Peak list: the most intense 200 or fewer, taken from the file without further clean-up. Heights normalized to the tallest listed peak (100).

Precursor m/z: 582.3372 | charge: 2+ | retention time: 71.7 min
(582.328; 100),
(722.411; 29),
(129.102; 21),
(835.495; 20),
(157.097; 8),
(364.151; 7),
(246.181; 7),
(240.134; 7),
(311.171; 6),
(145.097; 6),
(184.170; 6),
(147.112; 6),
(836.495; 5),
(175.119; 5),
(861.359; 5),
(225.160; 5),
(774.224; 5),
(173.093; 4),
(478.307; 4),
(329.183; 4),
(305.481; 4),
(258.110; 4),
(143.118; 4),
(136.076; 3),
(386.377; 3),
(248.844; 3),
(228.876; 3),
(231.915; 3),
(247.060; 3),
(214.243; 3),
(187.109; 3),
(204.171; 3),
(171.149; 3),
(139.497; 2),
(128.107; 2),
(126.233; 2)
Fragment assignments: 129.102 -> a(2), 136.076 -> imm. Y, 145.097 -> TA-28 internal, 147.112 -> y(1), 157.097 -> b(2), 173.093 -> TA internal, 240.134 -> b(3)-18, 246.181 -> y(2), 311.171 -> b(4)-18, 329.183 -> b(4), 364.151 -> AEY internal, 722.411 -> y(6), 835.495 -> y(7), 836.495 -> y(7) M+1
Call: GVTALAEYLVK
How sure: 99%
Mods: none | Molecular formula: C54H90N12O16 | Mass error: +0.1 ppm | Matched intensity: 43% | Cleavages seen: 5 of 10 | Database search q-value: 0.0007 | Protein: DNA-directed RNA polymerase subunit beta' (rpoC, A0A2K8U4H7) | Protein's organism: Candidatus Thiodictyon | Precursor neutral mass: 1162.660 Da

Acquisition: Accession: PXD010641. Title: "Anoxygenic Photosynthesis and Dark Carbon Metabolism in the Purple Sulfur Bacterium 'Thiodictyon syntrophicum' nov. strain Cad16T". Taxon: Candidatus Thiodictyon syntrophicum str. Cad16. Conditions of this sample: strain: Cad16T; genome: GCA_002813775.1; material: cells from in situ dialysis bag culture; medium: autotrophic Pfennig's medium II; setting: Lake Cadagno chemocline, in situ. Protein digestion was performed with trypsin. Fragmentation: HCD; instrument: Q Exactive.